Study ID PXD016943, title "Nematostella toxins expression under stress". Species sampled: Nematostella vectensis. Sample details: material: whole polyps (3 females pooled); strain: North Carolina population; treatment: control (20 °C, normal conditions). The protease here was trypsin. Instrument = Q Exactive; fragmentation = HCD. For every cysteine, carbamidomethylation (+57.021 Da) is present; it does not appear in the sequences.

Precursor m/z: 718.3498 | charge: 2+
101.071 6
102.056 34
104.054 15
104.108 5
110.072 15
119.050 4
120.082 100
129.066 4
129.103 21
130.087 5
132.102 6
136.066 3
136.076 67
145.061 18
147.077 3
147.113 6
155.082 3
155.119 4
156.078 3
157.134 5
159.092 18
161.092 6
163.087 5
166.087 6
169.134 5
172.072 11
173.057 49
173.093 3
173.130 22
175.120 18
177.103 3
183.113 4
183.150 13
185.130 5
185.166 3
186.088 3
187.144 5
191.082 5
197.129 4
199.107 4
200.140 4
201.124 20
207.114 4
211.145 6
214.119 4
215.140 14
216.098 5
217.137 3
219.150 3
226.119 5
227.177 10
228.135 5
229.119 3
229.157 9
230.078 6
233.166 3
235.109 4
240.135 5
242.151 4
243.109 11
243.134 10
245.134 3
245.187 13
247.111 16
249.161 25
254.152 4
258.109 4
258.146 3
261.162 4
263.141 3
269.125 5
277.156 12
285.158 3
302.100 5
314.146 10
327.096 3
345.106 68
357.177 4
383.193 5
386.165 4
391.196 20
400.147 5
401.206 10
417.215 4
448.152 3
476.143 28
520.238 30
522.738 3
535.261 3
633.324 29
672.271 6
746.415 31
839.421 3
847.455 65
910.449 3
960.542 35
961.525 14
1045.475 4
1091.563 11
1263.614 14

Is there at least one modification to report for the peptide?
Yes. Present: carbamylation on the N-terminus.

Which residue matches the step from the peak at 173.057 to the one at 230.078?
Gap: 57.021 | Match: glycine (G) | Residue mass: 57.021

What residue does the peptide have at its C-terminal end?
Arginine, symbol R.

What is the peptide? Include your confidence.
{"(carb)-EGDMLTLLESER": 0.90}

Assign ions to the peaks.
175.120 = y1, 391.196 = y3, 520.238 = y4, 633.324 = y5, 746.415 = y6, 847.455 = y7, 960.542 = y8, 1263.614 = y11, 173.057 = b1, 230.078 = b2, 345.106 = b3, 476.143 = b4, 327.096 = b3-H2O, 672.271 = b6-H2O, 145.061 = a1, 448.152 = a4, 102.056 = Imm-E, 104.054 = Imm-M

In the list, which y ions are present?
y1, y3, y4, y5, y6, y7, y8 and y11.